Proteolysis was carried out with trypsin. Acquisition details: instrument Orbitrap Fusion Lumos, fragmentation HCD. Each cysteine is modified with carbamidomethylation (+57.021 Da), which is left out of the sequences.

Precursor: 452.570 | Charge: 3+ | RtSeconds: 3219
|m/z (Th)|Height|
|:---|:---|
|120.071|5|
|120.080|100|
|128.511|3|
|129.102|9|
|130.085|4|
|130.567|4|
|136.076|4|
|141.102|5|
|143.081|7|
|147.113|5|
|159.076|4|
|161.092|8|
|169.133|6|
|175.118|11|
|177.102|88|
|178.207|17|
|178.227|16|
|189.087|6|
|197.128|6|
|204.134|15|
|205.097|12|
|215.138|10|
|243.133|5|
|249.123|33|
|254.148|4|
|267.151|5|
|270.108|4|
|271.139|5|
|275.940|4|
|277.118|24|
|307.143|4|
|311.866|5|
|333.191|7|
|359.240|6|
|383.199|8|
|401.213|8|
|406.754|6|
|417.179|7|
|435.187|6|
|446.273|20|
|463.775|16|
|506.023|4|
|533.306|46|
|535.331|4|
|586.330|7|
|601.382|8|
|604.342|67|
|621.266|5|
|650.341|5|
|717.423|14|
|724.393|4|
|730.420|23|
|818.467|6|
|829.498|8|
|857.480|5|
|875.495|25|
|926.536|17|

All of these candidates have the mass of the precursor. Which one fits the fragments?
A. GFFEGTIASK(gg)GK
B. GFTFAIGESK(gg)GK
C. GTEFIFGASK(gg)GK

Answer: A, GFFEGTIASK(gg)GK. Matched b and y fragment ions: 10 for A, 6 for B and 8 for C.

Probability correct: 99%
Peak annotations: 120.08 (Imm-F) | 129.10 (y1-18) | 130.09 (y1-17) | 147.11 (y1) | 159.08 (internal-GT) | 177.10 (a2) | 197.13 (internal-TI-18) | 204.13 (y2) | 205.10 (b2) | 215.14 (internal-TI) | 249.12 (internal-FE-28) | 267.15 (y4^2+) | 277.12 (internal-FE) | 401.21 (internal-ASK(gg)) | 435.19 (internal-FEGT) | 446.27 (y3) | 533.31 (y4) | 586.33 (y5-18) | 604.34 (y5) | 621.27 (b6-18) | 717.42 (y6) | 818.47 (y7) | 857.48 (y8-18) | 875.50 (y8)